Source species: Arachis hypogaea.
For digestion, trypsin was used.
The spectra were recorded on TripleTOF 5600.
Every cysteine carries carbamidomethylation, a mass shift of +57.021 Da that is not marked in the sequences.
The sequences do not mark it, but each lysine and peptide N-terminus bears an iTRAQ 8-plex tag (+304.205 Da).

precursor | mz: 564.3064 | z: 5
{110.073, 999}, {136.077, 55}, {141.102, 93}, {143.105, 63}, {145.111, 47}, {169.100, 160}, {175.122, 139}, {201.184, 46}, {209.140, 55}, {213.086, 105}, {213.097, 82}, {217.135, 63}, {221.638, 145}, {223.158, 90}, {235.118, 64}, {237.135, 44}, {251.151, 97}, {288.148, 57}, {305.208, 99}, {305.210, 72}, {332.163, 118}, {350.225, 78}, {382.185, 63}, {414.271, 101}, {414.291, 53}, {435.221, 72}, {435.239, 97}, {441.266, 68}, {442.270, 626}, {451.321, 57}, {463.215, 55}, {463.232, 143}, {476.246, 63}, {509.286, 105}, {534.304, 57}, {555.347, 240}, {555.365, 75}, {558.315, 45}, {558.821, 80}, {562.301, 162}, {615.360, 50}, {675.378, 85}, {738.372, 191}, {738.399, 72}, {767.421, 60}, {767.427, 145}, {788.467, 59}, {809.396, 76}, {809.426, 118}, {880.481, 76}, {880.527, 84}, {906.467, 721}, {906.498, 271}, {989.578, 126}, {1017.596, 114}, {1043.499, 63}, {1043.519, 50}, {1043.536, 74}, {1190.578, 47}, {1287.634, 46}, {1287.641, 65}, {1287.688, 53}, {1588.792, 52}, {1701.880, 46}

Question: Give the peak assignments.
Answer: 175.122 [y1 +R]; 476.246 [y4 +TAE]; 738.372 [y6 +YV]; 809.426 [y7 +A]; 906.467 [y8 +P]; 1043.519 [y9 +H]; 1190.578 [y10 +F]; 1287.641 [y11 +P]; 1588.792 [y14 +IST]; 1701.880 [y15 +L]; 442.270 [b1 +H]; 221.638 [b1²⁺]; 555.347 [b2 +I]; 767.427 [b4 +PD]; 880.527 [b5 +L]; 1017.596 [b6 +H]; 509.286 [b6²⁺]; 558.821 [b7²⁺ +V]; 615.360 [b8²⁺ +L]; 414.271 [a1]; 989.578 [a6]; 213.086 [int. PD]; 235.118 [int. HP]; 237.135 [int. HV]; 382.185 [int. PFH]; 435.221 [int. AYVT]; 675.378 [int. PDLHVL]; 110.073 [H immonium]; 136.077 [Y immonium]; 305.210 [cleaved tag]

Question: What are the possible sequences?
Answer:
#1 HIPDLHVLISTPFHPAYVTAER - 99%

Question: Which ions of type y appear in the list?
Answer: y1, y4, y6, y7, y8, y9, y10, y11, y14 and y15.

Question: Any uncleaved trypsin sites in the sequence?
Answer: No missed sites.